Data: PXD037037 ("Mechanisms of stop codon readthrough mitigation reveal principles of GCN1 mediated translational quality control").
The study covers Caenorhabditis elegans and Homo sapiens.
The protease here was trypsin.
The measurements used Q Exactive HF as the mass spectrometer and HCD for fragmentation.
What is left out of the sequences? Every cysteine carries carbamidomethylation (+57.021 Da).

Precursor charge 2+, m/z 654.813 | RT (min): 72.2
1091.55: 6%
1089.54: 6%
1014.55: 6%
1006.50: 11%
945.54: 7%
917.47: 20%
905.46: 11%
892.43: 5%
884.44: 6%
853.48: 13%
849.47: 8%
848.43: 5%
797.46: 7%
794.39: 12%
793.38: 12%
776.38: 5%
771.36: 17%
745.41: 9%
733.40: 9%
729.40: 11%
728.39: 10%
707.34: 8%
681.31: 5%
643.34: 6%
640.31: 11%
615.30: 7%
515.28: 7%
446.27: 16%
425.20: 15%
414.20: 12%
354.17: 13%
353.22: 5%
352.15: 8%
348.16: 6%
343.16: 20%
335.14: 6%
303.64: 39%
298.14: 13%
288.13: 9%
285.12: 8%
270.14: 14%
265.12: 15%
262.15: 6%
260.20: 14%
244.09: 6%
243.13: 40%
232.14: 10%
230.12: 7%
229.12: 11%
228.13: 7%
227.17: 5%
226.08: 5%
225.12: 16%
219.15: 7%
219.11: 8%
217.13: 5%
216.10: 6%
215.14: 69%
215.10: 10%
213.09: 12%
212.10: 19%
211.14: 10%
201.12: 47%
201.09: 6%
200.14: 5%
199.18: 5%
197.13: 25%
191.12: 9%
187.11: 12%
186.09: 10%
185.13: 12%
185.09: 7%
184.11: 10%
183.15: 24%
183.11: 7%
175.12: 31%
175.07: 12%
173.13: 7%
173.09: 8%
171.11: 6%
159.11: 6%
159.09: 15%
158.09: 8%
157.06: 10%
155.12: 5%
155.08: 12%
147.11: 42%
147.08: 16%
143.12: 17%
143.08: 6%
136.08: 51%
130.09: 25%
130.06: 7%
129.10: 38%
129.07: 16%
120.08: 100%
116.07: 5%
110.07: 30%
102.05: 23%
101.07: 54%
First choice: SSQTGDWTWLK
Conf.: 90%
Close rivals: none
Modifications: none
Calculated mass: 1307.6146 Da
Bond coverage: 8 of 10
Organism: Homo sapiens
Order taken from the database: W7-T8
What each peak is: 147.11 y1; 260.20 y2; 446.27 y3; 733.40 y5; 848.43 y6; 905.46 y7; 1006.50 y8; 175.07 b2; 129.10 y1-H2O; 130.09 y1-NH3; 157.06 b2-H2O; 285.12 b3-H2O; 147.08 a2; 101.07 Q immonium; 159.09 W immonium